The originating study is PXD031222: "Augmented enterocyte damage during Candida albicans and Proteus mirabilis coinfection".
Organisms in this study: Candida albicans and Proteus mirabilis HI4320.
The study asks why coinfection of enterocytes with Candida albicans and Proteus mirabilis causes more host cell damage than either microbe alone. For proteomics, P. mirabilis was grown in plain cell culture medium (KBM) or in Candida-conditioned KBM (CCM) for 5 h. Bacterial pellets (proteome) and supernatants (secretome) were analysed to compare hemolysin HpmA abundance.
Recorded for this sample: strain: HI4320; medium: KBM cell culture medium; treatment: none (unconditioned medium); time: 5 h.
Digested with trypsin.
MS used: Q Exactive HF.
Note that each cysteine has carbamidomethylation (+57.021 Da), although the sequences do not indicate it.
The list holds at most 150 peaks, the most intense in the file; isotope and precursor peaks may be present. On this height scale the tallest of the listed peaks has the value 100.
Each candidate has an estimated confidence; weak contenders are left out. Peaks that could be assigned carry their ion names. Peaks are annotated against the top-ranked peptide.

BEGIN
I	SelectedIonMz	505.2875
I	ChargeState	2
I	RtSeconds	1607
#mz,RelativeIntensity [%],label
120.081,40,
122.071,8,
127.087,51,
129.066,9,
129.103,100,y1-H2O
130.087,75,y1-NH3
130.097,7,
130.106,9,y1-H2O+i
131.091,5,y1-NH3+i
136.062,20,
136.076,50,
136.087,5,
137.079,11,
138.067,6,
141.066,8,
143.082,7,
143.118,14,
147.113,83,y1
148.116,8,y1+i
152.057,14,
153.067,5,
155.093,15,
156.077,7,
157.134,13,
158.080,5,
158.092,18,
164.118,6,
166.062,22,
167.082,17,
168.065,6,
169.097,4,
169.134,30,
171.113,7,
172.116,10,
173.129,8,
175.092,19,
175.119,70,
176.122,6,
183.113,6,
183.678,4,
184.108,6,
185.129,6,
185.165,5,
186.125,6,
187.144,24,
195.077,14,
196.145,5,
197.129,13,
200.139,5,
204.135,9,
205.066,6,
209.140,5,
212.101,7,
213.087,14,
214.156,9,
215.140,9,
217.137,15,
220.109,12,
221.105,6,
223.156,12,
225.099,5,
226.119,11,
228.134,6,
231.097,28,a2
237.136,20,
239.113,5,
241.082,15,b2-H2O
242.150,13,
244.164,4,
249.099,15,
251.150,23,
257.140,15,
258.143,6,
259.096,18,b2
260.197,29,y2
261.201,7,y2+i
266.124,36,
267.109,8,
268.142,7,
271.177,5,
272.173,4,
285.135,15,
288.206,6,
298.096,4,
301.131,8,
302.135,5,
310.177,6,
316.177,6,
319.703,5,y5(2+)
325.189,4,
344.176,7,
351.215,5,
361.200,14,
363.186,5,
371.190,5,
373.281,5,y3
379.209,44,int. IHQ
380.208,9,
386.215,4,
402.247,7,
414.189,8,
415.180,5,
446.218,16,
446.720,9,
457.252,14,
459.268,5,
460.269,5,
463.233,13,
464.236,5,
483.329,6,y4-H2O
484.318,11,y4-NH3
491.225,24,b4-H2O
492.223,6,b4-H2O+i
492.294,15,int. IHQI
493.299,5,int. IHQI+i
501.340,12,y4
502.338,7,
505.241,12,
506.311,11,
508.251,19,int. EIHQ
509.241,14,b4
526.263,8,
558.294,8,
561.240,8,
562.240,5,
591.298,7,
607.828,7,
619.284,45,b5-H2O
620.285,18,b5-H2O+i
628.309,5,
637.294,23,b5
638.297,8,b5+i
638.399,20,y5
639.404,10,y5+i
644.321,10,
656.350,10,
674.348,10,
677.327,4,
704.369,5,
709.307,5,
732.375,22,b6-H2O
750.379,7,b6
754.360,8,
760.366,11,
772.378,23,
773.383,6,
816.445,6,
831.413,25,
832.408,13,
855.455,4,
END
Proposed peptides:
* EEIHQILK [0.99]
Mods: none
Chemical formula: C45H76N12O14
Calculated mass: 1008.5604 Da
Precursor error: +0.1 ppm
Backbone bonds with an ion: 6 of 7
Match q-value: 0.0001
Observed mass: 1008.560 Da